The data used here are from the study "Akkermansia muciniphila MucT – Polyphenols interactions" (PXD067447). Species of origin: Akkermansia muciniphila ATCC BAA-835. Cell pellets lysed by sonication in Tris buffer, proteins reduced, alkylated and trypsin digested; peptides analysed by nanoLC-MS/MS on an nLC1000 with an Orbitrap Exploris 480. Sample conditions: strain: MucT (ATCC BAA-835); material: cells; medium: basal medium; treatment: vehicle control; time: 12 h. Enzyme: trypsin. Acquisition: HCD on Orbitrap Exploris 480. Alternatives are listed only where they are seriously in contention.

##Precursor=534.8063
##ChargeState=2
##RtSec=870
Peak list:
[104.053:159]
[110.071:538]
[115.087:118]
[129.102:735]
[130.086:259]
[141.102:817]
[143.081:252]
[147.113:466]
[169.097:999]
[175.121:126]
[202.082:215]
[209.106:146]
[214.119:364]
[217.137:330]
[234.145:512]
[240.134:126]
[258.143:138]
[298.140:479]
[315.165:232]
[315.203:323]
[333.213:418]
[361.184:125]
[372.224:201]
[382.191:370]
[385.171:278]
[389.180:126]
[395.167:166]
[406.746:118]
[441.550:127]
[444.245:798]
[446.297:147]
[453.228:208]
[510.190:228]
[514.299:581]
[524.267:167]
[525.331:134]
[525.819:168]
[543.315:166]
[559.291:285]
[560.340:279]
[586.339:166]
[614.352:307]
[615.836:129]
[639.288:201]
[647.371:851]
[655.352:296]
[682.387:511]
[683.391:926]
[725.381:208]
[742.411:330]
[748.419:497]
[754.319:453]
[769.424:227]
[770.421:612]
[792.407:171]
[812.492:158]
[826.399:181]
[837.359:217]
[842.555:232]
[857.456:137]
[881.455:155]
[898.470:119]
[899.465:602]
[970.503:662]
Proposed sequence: AAALQAVPAEK
Chance of being right: 99%
Molecular formula: C47H81N13O15 | Calculated mass: 1067.5975 Da | Matched intensity: 20% | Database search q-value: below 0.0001 | Protein match: Uncharacterized protein (Amuc_1478, B2UL27) | Residues: 54-64 | Taxon: Akkermansia muciniphila | Observed mass: 1067.598 Da
Fragment matches: {"a2": 115.087, "y1-H2O": 129.102, "y1-NH3": 130.086, "b2": 143.081, "y1": 147.113, "b3": 214.119, "y2-H2O": 258.143, "y4": 444.245, "y5": 543.315, "y6": 614.352, "y7-NH3": 725.381, "y7": 742.411}
Probable second peptide in the scan: MIHAADDTTSNIVSK (3+), giving y2 234.145, y3 333.213, b3 382.191, y4 446.297, b4 453.228, b5 524.267, y5 560.340, b6 639.288, y6 647.371, y7 748.419, b7 754.319